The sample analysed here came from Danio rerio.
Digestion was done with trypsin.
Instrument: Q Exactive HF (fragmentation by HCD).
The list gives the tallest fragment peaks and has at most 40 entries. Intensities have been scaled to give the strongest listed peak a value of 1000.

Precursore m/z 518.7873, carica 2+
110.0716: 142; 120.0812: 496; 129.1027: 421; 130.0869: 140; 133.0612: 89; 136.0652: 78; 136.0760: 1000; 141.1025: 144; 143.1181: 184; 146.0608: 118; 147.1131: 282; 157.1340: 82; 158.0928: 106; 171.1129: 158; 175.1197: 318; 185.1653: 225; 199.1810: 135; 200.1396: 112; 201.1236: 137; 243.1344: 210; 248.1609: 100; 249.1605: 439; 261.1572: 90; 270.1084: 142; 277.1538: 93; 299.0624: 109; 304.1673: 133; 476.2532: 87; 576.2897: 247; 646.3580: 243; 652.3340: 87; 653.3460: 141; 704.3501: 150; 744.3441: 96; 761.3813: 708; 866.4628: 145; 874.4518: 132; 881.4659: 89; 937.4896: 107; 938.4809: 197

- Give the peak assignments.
  imm(Y) 136.08; y1-H2O 129.10; y1 147.11; a2 143.12; b2 171.11; y7 866.46; y1-NH3 130.09; y2 248.16

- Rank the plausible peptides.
  VAYNIIDTK
Confidence: secure, 99%
Not ruled out: none close

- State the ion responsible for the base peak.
  Ion: imm(Y). m/z: 136.0760. Corresponds to the immonium ion of tyrosine.

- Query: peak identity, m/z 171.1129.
  m/z 171.1129 is identified as b2, representing the first 2 residues (VA), charge 1+.